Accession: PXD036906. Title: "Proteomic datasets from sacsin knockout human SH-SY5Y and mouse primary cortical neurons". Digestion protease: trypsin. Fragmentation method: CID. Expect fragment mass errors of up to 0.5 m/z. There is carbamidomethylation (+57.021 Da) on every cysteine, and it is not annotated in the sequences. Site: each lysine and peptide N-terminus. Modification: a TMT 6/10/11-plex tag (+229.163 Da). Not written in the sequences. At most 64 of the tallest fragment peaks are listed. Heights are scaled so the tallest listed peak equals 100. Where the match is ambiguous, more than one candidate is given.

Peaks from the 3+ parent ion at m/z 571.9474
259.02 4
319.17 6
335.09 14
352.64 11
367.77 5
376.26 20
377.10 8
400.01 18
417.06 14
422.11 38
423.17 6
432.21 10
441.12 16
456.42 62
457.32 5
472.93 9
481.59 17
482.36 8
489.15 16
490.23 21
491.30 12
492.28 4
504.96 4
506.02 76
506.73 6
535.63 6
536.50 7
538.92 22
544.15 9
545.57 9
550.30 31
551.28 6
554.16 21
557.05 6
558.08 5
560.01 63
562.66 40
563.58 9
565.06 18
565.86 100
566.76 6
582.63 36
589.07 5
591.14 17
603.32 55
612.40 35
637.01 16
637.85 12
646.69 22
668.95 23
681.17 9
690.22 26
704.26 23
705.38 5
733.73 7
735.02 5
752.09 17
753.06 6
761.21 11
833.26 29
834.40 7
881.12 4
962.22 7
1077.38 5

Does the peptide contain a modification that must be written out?
No modification to report.

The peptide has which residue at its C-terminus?
Arginine, R.

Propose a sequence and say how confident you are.
  LTFLEEDSQSCR, probability 0.99

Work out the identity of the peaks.
335.09 (y(2)) | 422.11 (y(3)) | 637.01 (y(5)) | 319.17 (y(5)++) | 752.09 (y(6)) | 881.12 (y(7)) | 441.12 (y(7)++) | 506.02 (y(8)++) | 562.66 (y(9)++) | 591.14 (b(3)) | 704.26 (b(4)) | 833.26 (b(5)) | 962.22 (b(6)) | 481.59 (b(6)++) | 1077.38 (b(7)) | 582.63 (b(8)++) | 646.69 (b(9)++) | 690.22 (b(10)++) | 432.21 (y(7)-H2O++) | 681.17 (b(10)-H2O++) | 761.21 (b(11)-H2O++) | 565.86 (p-H2O+++) | 423.17 (y(3) 13C) | 705.38 (b(4) 13C) | 753.06 (y(6) 13C) | 834.40 (b(5) 13C)

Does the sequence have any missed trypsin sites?
Zero.

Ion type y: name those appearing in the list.
y2, y3, y5, y6, y7, y8 and y9.

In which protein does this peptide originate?
MMS19 nucleotide excision repair protein homolog (Mms19, Q9D071), residues 493 to 504.